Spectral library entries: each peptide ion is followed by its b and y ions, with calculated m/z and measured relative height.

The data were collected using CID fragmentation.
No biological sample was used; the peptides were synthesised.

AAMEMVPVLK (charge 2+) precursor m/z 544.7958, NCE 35
260.197: 18 [y2]
274.122: 46 [b3]
278.197: 2 [y5++]
359.265: 12 [y3]
403.165: 142 [b4]
408.238: 8 [y7++]
456.318: 507 [y4]
473.759: 1000 [y8++]
509.277: 32 [y9++]
534.205: 158 [b5]
555.386: 260 [y5]
633.273: 375 [b6]
686.427: 343 [y6]
730.326: 17 [b7]
815.470: 278 [y7]
829.395: 32 [b8]
942.479: 109 [b9]
946.510: 81 [y8]
1017.547: 2 [y9]

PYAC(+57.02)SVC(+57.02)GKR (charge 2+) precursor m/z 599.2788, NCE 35
175.119: 45 [y1]
261.123: 260 [b2]
303.214: 16 [y2]
310.171: 2 [y5++]
332.160: 193 [b3]
353.687: 6 [y6++]
360.235: 103 [y3]
433.702: 77 [y7++]
469.221: 521 [y8++]
492.191: 123 [b4]
520.266: 268 [y4]
550.752: 625 [y9++]
579.223: 31 [b5]
619.334: 137 [y5]
678.292: 33 [b6]
706.366: 436 [y6]
838.322: 31 [b7]
866.397: 566 [y7]
895.344: 8 [b8]
937.434: 1000 [y8]
1023.439: 144 [b9]
1100.498: 125 [y9]

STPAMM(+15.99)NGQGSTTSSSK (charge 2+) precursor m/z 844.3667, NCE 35
321.177: 18 [y3]
357.177: 2 [b4]
408.209: 25 [y4]
488.217: 7 [b5]
509.257: 23 [y5]
600.762: 11 [y12++]
610.304: 21 [y6]
635.253: 11 [b6]
666.282: 24 [y13++]
697.336: 18 [y7]
749.296: 6 [b7]
750.327: 1000 [y15++]
754.358: 68 [y8]
806.317: 10 [b8]
882.416: 11 [y9]
934.376: 23 [b9]
939.438: 42 [y10]
991.397: 12 [b10]
1053.481: 39 [y11]
1078.429: 5 [b11]
1179.477: 7 [b12]
1200.516: 50 [y12]
1280.525: 5 [b13]
1331.557: 17 [y13]
1367.557: 4 [b14]
1402.594: 7 [y14]
1499.646: 18 [y15]
1541.621: 3 [b16]

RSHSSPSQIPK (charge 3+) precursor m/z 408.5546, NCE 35
147.113: 53 [y1]
179.128: 12 [y3++]
191.103: 139 [b3++]
234.619: 174 [b4++]
243.158: 24 [y4++]
244.140: 309 [b2]
244.166: 309 [y2]
278.135: 488 [b5++]
286.674: 10 [y5++]
326.662: 42 [b6++]
335.200: 1000 [y6++]
357.250: 140 [y3]
378.716: 169 [y7++]
381.199: 383 [b3]
422.232: 30 [y8++]
434.207: 201 [b8++]
468.231: 107 [b4]
485.308: 31 [y4]
490.749: 217 [b9++]
490.762: 217 [y9++]
534.278: 8 [y10++]
555.263: 307 [b5]
572.340: 131 [y5]
652.316: 2 [b6]
669.393: 822 [y6]
739.348: 10 [b7]
756.425: 56 [y7]
843.457: 20 [y8]
867.407: 27 [b8]
980.491: 13 [b9]
980.516: 13 [y9]

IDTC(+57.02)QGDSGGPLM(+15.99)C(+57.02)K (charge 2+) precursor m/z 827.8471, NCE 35
307.143: 331 [y2]
330.166: 38 [b3]
454.179: 488 [y3]
490.197: 80 [b4]
567.263: 28 [y4]
583.252: 78 [y11++]
618.255: 196 [b5]
663.268: 226 [y12++]
664.316: 568 [y5]
675.277: 76 [b6]
713.792: 824 [y13++]
721.337: 405 [y6]
771.305: 86 [y14++]
778.359: 622 [y7]
790.304: 339 [b7]
865.391: 812 [y8]
877.336: 134 [b8]
934.357: 144 [b9]
980.418: 230 [y9]
991.379: 213 [b10]
1037.439: 1000 [y10]
1088.431: 25 [b11]
1165.498: 364 [y11]
1201.515: 308 [b12]
1325.528: 38 [y12]
1348.551: 262 [b13]
1426.576: 7 [y13]
1508.581: 74 [b14]
1541.603: 5 [y14]

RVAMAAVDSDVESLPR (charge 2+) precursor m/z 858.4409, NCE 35
256.177: 7 [b2]
272.172: 33 [y2]
327.214: 8 [b3]
385.256: 20 [y3]
407.716: 4 [b8++]
451.232: 3 [b9++]
451.733: 3 [y8++]
458.254: 20 [b4]
472.288: 318 [y4]
509.246: 12 [y9++]
529.292: 30 [b5]
558.279: 9 [b11++]
594.299: 3 [y11++]
600.329: 49 [b6]
601.330: 24 [y5]
622.801: 7 [b12++]
629.817: 3 [y12++]
666.317: 8 [b13++]
695.338: 3 [y13++]
699.397: 103 [b7]
700.399: 906 [y6]
771.385: 9 [b15++]
780.390: 9 [y15++]
814.424: 1000 [b8]
815.426: 297 [y7]
901.456: 31 [b9]
902.458: 811 [y8]
1016.483: 831 [b10]
1017.485: 356 [y9]
1115.551: 45 [b11]
1116.553: 69 [y10]
1187.590: 63 [y11]
1244.594: 288 [b12]
1258.627: 49 [y12]
1331.626: 50 [b13]
1389.668: 32 [y13]
1444.710: 127 [b14]
1460.705: 55 [y14]
1541.763: 20 [b15]
1559.773: 85 [y15]

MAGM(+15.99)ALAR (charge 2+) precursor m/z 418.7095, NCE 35
175.119: 259 [y1]
203.085: 266 [b2]
246.156: 141 [y2]
260.106: 52 [b3]
289.160: 14 [y5++]
317.671: 92 [y6++]
353.189: 96 [y7++]
359.240: 115 [y3]
407.142: 141 [b4]
430.277: 207 [y4]
478.179: 66 [b5]
577.313: 66 [y5]
591.263: 66 [b6]
634.334: 1000 [y6]
662.300: 54 [b7]
705.371: 425 [y7]

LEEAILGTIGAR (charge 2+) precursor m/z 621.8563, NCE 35
175.119: 3 [y1]
243.134: 73 [b2]
246.156: 64 [y2]
303.178: 156 [y3]
344.211: 5 [y7++]
372.177: 45 [b3]
416.262: 122 [y4]
436.272: 2 [y9++]
443.214: 117 [b4]
500.793: 41 [y10++]
517.309: 166 [y5]
556.298: 438 [b5]
565.314: 17 [y11++]
574.331: 1000 [y6]
669.382: 676 [b6]
687.415: 570 [y7]
726.403: 127 [b7]
800.499: 156 [y8]
827.451: 84 [b8]
871.536: 88 [y9]
940.535: 80 [b9]
997.556: 77 [b10]
1000.579: 147 [y10]
1068.594: 26 [b11]
1129.621: 2 [y11]